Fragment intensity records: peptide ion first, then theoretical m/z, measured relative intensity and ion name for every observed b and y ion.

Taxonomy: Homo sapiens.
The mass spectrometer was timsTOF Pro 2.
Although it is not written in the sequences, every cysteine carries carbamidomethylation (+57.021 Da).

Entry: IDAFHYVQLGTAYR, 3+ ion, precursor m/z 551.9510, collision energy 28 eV
229.1183 22 b2
338.1823 20 y2
374.1767 15 b6++
409.2194 24 y3
447.2238 26 b4
487.7402 21 b8++
510.2671 36 y4
567.2885 45 y5
584.2827 58 b5
604.3146 18 y10++
677.8488 35 y11++
680.3726 31 y6
713.3673 62 y12++
747.3461 29 b6
770.8808 100 y13++
808.4312 26 y7
846.4145 54 b7
907.4996 11 y8
974.4730 23 b8
1070.5629 24 y9
1087.5571 14 b9
1144.5786 12 b10
1207.6218 14 y10

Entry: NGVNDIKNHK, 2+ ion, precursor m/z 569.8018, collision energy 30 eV
398.2146 28 y3
500.2100 47 b5
526.3096 16 y4
613.2940 32 b6
639.3937 33 y5
741.3890 8 b7
754.4206 51 y6
855.4319 38 b8
868.4636 100 y7
967.5320 39 y8
992.4908 8 b9

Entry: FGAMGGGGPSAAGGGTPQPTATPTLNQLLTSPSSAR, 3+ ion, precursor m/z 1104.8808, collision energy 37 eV
276.1343 59 b3
353.1799 29 y7++
517.2729 55 y5
521.2177 58 b6
587.3148 68 y11++
604.3049 80 y6
635.2606 20 b8
705.3526 75 y7
742.9070 100 y14++
793.4308 71 y15++
818.4366 66 y8
828.9494 74 y16++
890.3825 63 b11
927.9996 52 y18++
931.5207 61 y9
961.4196 44 b12
992.0289 65 y19++
1018.4411 31 b13
1040.5553 74 y20++
1075.4625 10 b14
1091.0791 67 y21++
1119.5898 45 y22++
1148.1006 55 y23++
1173.6222 66 y11
1176.6113 44 y24++
1212.1299 87 y25++
1233.5317 39 b16
1291.1644 10 y27++
1339.6908 54 y28++
1458.6431 45 b18
1484.8068 24 y14
1585.8544 50 y15

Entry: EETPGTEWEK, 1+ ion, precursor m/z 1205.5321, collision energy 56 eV
462.2347 45 y3
591.2773 65 y4
615.2620 100 b6
692.3250 80 y5
744.3046 55 b7
846.3992 77 y7
930.3840 49 b8
947.4469 43 y8
1059.4265 42 b9
1076.4895 25 y9